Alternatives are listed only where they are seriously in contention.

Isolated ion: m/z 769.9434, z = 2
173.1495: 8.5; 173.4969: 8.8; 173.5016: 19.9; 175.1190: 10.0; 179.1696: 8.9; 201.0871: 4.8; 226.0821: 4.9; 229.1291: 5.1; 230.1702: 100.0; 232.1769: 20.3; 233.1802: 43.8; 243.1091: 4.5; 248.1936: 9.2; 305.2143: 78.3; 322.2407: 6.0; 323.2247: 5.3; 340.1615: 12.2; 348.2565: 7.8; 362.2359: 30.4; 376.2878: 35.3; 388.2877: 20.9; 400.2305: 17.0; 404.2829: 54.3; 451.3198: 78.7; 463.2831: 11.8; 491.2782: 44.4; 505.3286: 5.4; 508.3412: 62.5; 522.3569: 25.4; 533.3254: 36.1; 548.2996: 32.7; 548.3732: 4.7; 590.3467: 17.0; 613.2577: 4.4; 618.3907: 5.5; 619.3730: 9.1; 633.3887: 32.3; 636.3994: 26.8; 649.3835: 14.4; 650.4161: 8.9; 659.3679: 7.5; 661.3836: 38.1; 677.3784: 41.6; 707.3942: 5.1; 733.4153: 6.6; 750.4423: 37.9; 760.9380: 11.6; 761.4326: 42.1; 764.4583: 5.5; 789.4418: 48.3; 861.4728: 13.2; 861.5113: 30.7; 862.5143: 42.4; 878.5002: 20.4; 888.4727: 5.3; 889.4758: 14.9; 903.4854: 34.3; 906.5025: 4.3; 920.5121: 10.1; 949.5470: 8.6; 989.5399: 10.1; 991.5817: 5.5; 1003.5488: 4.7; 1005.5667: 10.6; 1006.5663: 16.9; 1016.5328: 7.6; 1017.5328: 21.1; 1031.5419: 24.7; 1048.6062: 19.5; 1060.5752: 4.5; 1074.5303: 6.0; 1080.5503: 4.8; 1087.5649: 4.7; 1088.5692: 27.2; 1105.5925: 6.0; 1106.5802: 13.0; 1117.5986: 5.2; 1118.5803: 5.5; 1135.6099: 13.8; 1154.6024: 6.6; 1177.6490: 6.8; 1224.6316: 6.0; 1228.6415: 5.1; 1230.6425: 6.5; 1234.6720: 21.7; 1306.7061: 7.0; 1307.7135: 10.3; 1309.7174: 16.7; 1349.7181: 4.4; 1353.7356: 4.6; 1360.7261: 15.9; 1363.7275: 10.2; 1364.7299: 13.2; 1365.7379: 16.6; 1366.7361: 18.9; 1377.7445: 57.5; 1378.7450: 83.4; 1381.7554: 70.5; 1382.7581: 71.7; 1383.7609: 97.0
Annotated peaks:
mz,ion
305.2143,whole tag
362.2359,b1
451.3198,y1
463.2831,a2
491.2782,b2
508.3412,y2
548.2996,b3
618.3907,y3-18
619.3730,y3-17
633.3887,a4
636.3994,y3
661.3836,b4
733.4153,y4-17
750.4423,y4
760.9380,prec-18^2
761.4326,prec-17^2
789.4418,b5
861.4728,y5-17
878.5002,y5
903.4854,b6
991.5817,y6
1003.5488,a7
1031.5419,b7
1048.6062,y7
1060.5752,a8
1088.5692,b8
1177.6490,y8
ID: [TMTpro]-GEGLQNQGK[TMTpro] (confident)
Monoisotopic mass: 1537.8710 Da | Precursor error: +0.8 ppm | Explained intensity: 36% | Backbone bonds with an ion: 8 of 8 | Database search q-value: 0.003 | Protein match: Ribosome-binding protein 1 (Rrbp1, F1M853) | Location: 392-400 | Species: Rattus norvegicus | Neutral mass: 1537.872 Da | Order taken from the database: none

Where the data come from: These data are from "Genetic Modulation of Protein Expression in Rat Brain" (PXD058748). Sample: Rattus norvegicus. Enzyme: trypsin. Which instrument and fragmentation? Orbitrap Fusion and HCD.